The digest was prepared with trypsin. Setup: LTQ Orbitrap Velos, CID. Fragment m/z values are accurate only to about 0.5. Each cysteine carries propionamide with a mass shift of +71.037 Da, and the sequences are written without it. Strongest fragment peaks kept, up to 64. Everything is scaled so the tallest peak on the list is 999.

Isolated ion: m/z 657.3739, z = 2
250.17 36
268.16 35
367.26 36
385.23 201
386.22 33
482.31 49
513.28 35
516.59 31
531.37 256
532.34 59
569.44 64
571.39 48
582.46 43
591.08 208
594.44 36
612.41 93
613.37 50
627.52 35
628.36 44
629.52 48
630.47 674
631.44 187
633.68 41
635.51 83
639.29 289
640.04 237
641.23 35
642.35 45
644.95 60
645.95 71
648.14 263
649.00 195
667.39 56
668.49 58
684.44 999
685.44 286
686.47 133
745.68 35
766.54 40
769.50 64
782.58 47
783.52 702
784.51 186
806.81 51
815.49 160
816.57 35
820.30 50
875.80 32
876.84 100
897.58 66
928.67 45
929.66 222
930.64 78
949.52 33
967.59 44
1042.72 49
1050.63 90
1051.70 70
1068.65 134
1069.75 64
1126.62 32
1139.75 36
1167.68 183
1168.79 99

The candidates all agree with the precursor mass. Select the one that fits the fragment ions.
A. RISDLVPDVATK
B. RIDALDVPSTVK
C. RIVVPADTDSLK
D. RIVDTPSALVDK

Final answer: B, RIDALDVPSTVK. Totals of matched b and y ions: 3 for A, 11 for B, 2 for C and 3 for D.

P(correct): 99%
Explained peaks:
684.44	b6
783.52	b7
630.47	y6
685.44	b6 M+1
531.37	y5
929.66	y9
385.23	b3
631.44	y6 M+1
784.51	b7 M+1
1167.68	b11
1068.65	b10
1168.79	b11 M+1
612.41	y6-H2O
1050.63	b10-H2O
930.64	y9 M+1
1069.75	b10 M+1
569.44	b5
532.34	y5 M+1
667.39	b6-NH3
967.59	b9
766.54	b7-NH3
367.26	b3-H2O
513.28	y5-H2O
386.22	b3 M+1
949.52	b9-H2O